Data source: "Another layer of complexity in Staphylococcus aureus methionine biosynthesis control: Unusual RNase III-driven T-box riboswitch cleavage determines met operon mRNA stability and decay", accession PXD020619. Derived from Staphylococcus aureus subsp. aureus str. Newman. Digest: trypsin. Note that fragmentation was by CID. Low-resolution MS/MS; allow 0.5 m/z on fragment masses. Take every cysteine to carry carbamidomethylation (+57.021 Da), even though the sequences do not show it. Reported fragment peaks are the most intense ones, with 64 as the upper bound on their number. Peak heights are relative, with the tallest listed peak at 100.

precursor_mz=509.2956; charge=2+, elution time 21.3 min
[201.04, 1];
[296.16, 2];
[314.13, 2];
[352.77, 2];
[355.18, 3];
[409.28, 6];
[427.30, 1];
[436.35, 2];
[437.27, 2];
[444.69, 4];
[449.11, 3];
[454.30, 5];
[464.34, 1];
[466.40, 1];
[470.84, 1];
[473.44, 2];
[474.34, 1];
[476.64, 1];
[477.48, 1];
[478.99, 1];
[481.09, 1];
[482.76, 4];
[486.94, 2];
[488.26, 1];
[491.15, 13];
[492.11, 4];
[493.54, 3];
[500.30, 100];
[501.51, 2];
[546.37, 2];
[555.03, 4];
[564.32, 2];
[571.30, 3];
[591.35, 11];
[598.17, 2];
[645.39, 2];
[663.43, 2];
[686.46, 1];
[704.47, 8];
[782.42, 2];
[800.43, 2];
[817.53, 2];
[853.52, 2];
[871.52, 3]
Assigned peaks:
355.18 → y3
454.30 → y4
591.35 → y5
704.47 → y6
817.53 → y7
314.13 → b3
663.43 → b6
800.43 → b7
437.27 → y4-NH3
500.30 → prec-H2O++
Putative peptide: EAILHVHAK, high
PTMs: none; Elemental formula: C46H76N14O12; Theoretical neutral mass: 1016.5767 Da; Intensity explained: 62%; Cleavages seen: 6 of 8; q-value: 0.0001; Source protein: ATP-dependent zinc metalloprotease FtsH (ftsH, A0A0H3KEJ6); Location: 341-349; Order taken from the database: E1-A2, A8-K9